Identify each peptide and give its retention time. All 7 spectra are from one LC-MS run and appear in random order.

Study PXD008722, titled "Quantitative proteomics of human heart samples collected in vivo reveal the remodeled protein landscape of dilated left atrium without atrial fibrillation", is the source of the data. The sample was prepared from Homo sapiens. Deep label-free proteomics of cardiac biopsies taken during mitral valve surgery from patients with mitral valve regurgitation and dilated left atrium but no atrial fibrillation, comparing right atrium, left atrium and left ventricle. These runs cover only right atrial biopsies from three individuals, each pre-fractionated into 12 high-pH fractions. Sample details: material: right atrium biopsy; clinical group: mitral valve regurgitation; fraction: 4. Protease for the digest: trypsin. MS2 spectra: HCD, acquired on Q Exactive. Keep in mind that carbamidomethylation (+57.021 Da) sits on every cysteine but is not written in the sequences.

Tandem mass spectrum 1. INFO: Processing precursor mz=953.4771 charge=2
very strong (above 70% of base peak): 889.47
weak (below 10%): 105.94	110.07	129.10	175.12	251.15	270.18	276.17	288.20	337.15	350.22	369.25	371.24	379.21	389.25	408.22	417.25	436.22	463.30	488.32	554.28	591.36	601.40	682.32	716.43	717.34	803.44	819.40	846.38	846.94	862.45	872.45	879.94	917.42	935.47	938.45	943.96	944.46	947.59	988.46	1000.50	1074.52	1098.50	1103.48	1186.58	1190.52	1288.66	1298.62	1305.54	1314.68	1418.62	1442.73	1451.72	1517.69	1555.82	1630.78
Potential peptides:
* FKIVLDSDAAEYGGHQR (0.99)
Assigned peaks: 110.07 -> immonium H, 175.12 -> y1, 276.17 -> b2, 371.24 -> b3-H2O, 389.25 -> b3, 488.32 -> b4, 554.28 -> y5, 601.40 -> b5, 716.43 -> b6, 717.34 -> y6, 846.38 -> y7, 879.94 -> y16²⁺, 917.42 -> y8, 944.46 -> precursor-H2O²⁺, 988.46 -> y9, 1103.48 -> y10, 1190.52 -> y11, 1305.54 -> y12, 1418.62 -> y13, 1517.69 -> y14, 1630.78 -> y15
RT (min): 36.2

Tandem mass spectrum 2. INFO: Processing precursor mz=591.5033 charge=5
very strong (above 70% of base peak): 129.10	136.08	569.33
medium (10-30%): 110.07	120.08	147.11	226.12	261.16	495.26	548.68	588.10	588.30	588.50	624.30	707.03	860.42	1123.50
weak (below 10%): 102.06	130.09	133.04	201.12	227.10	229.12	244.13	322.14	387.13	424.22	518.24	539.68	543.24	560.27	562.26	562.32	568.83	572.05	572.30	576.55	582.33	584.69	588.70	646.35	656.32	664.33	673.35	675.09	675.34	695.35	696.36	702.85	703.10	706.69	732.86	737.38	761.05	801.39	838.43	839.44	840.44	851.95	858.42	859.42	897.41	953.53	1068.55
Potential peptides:
* KETSNLYKLQFHNVKPECLEAYNK (0.99)
Assigned peaks: 102.06 -> immonium E, 110.07 -> immonium H, 120.08 -> immonium F, 129.10 -> y1-H2O, 130.09 -> y1-NH3, 133.04 -> immonium C(cam), 136.08 -> immonium Y, 147.11 -> y1, 244.13 -> y2-NH3, 261.16 -> y2, 387.13 -> internal-PEC, 424.22 -> y3, 495.26 -> y4, 543.24 -> b5-NH3, 560.27 -> b5, 562.26 -> y9²⁺, 588.10 -> precursor-NH3⁵⁺, 588.30 -> precursor-NH3⁵⁺ isotope, 588.50 -> precursor-NH3⁵⁺ 2nd isotope, 588.70 -> precursor-NH3⁵⁺ 3rd isotope, 624.30 -> y5, 656.32 -> b6-NH3, 673.35 -> b6, 706.69 -> y17³⁺, 707.03 -> y17³⁺ isotope, 732.86 -> y12²⁺, 737.38 -> y6, 761.05 -> y18³⁺, 801.39 -> y13²⁺, 851.95 -> b14²⁺, 897.41 -> y7, 1123.50 -> y9
RT (min): 38.9

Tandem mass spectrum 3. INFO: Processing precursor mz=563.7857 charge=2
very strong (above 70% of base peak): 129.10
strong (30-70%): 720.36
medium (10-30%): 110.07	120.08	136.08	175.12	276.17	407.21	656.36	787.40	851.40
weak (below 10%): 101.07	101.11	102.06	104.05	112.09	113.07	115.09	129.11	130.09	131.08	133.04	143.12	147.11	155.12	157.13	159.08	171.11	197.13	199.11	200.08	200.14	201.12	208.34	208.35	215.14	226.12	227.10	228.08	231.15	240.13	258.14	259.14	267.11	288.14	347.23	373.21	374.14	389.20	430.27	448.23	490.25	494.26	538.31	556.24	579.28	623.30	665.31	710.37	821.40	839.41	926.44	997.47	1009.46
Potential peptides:
* FKMPEM[+15.9949]SIK (0.99)
Assigned peaks: 101.11 -> immonium K, 102.06 -> immonium E, 104.05 -> immonium M, 120.08 -> immonium F, 129.10 -> y1-H2O, 130.09 -> y1-NH3, 147.11 -> y1, 259.14 -> b2-NH3, 276.17 -> b2, 347.23 -> y3, 374.14 -> internal-PEM[+15.9949], 389.20 -> b3-H2O, 407.21 -> b3, 430.27 -> y4-CH4SO, 490.25 -> y8²⁺, 494.26 -> y4, 623.30 -> y5, 656.36 -> y6-CH4SO, 720.36 -> y6, 787.40 -> y7-CH4SO, 851.40 -> y7
RT (min): 25.9

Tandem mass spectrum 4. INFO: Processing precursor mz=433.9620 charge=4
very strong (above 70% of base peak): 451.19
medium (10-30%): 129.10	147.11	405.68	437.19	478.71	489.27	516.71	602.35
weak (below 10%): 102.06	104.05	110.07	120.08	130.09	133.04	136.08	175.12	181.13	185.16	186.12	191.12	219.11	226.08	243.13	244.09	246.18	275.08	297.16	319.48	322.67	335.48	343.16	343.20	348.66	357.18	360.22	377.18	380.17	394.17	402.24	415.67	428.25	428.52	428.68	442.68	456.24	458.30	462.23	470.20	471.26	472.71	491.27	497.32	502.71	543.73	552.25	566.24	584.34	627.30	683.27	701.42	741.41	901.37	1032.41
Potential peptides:
* AFDRHCNMVLENVK (0.99)
Assigned peaks: 102.06 -> immonium E, 104.05 -> immonium M, 110.07 -> immonium H, 120.08 -> immonium F, 129.10 -> y1-H2O, 130.09 -> y1-NH3, 133.04 -> immonium C(cam), 147.11 -> y1, 191.12 -> a2, 219.11 -> b2, 226.08 -> internal-EN-H2O, 243.13 -> internal-LE, 244.09 -> internal-EN, 246.18 -> y2, 275.08 -> internal-CN, 343.16 -> internal-ENV, 343.20 -> y3-NH3, 357.18 -> internal-LEN, 360.22 -> y3, 394.17 -> b6²⁺, 442.68 -> b7-NH3²⁺, 451.19 -> b7²⁺, 456.24 -> internal-VLEN, 471.26 -> y4-H2O, 489.27 -> y4, 516.71 -> b8²⁺, 566.24 -> b9²⁺, 584.34 -> y5-H2O, 602.35 -> y5, 627.30 -> b5, 701.42 -> y6, 901.37 -> b7, 1032.41 -> b8
RT (min): 27.1

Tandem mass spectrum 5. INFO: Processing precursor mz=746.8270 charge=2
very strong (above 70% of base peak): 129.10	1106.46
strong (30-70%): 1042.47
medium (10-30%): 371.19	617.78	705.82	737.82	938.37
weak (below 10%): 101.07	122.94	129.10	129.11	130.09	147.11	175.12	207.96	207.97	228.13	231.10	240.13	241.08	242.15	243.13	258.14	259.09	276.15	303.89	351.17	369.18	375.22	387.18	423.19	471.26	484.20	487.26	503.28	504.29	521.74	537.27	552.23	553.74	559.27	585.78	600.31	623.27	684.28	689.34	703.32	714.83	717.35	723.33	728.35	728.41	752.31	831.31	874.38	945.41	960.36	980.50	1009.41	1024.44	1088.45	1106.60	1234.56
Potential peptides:
* EEKPAGEEAEM[+15.9949]EK (0.99)
Assigned peaks: 129.10 -> y1-H2O, 130.09 -> y1-NH3, 147.11 -> y1, 231.10 -> a2, 241.08 -> b2-H2O, 258.14 -> y2-H2O, 259.09 -> b2, 276.15 -> y2, 369.18 -> b3-H2O, 387.18 -> b3, 423.19 -> y3, 484.20 -> internal-PAGEE, 521.74 -> y10-CH4SO²⁺, 537.27 -> b5-H2O, 552.23 -> y4, 553.74 -> y10²⁺, 559.27 -> y5-CH4SO, 585.78 -> y11-CH4SO²⁺, 617.78 -> y11²⁺, 623.27 -> y5, 714.83 -> precursor-CH4SO²⁺, 723.33 -> b7-H2O, 737.82 -> precursor-H2O²⁺, 752.31 -> y6, 874.38 -> y8-CH4SO, 938.37 -> y8, 945.41 -> y9-CH4SO, 1009.41 -> y9, 1042.47 -> y10-CH4SO, 1088.45 -> y10-H2O, 1106.46 -> y10, 1234.56 -> y11
RT (min): 7.9

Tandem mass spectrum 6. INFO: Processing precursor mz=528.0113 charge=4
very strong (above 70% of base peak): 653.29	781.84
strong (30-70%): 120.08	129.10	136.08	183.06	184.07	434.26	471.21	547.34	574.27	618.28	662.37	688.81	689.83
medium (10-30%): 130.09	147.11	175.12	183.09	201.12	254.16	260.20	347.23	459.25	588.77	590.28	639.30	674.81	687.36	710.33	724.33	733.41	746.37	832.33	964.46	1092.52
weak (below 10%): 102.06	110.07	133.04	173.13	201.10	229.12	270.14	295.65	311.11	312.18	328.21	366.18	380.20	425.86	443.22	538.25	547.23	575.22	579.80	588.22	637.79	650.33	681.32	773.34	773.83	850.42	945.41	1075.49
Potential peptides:
* RPGCFLCREEAADLSSLK (0.99)
Assigned peaks: 102.06 -> immonium E, 120.08 -> immonium F, 129.10 -> y1-H2O, 130.09 -> y1-NH3, 133.04 -> immonium C(cam), 147.11 -> y1, 173.13 -> internal-LS-CO, 201.12 -> internal-LS, 229.12 -> internal-DL, 254.16 -> b2, 260.20 -> y2, 347.23 -> y3, 366.18 -> b6²⁺, 434.26 -> y4, 443.22 -> a4, 471.21 -> b4, 547.34 -> y5, 575.22 -> internal-CREE, 588.77 -> b9²⁺, 590.28 -> a5, 618.28 -> b5, 653.29 -> b10²⁺, 662.37 -> y6, 681.32 -> y12-NH3²⁺, 688.81 -> b11²⁺, 689.83 -> y12²⁺, 724.33 -> b12²⁺, 733.41 -> y7, 746.37 -> y13²⁺, 781.84 -> b13²⁺
RT (min): 39.4

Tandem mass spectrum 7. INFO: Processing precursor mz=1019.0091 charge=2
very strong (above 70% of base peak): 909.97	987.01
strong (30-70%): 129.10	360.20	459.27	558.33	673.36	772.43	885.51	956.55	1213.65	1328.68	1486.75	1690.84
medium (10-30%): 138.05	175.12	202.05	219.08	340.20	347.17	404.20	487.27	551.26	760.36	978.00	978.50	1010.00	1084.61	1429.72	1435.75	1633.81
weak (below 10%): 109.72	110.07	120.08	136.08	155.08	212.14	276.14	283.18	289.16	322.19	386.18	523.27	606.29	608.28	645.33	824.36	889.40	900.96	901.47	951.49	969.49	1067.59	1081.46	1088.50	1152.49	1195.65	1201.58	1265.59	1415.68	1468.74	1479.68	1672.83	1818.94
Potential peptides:
* AM[+15.9949]KGFGTDEQAIVDVVANR (0.99)
Assigned peaks: 120.08 -> immonium F, 155.08 -> b2-CH4SO, 175.12 -> y1, 219.08 -> b2, 276.14 -> internal-M[+15.9949]K, 283.18 -> b3-CH4SO, 289.16 -> y2, 340.20 -> b4-CH4SO, 347.17 -> b3, 360.20 -> y3, 386.18 -> b4-H2O, 404.20 -> b4, 459.27 -> y4, 487.27 -> b5-CH4SO, 523.27 -> a5, 551.26 -> b5, 558.33 -> y5, 608.28 -> b6, 645.33 -> b7-CH4SO, 673.36 -> y6, 760.36 -> b8-CH4SO, 772.43 -> y7, 824.36 -> b8, 885.51 -> y8, 889.40 -> b9-CH4SO, 900.96 -> y17-H2O²⁺, 901.47 -> y17-H2O²⁺ isotope, 909.97 -> y17²⁺, 956.55 -> y9, 987.01 -> precursor-CH4SO²⁺, 1010.00 -> precursor-H2O²⁺, 1067.59 -> y10-NH3, 1081.46 -> b10, 1084.61 -> y10, 1088.50 -> b11-CH4SO, 1152.49 -> b11, 1195.65 -> y11-H2O, 1201.58 -> b12-CH4SO, 1213.65 -> y11, 1265.59 -> b12, 1328.68 -> y12, 1415.68 -> b14-CH4SO, 1429.72 -> y13, 1468.74 -> y14-H2O, 1479.68 -> b14, 1486.75 -> y14, 1633.81 -> y15, 1672.83 -> y16-H2O, 1690.84 -> y16, 1818.94 -> y17
RT (min): 49.3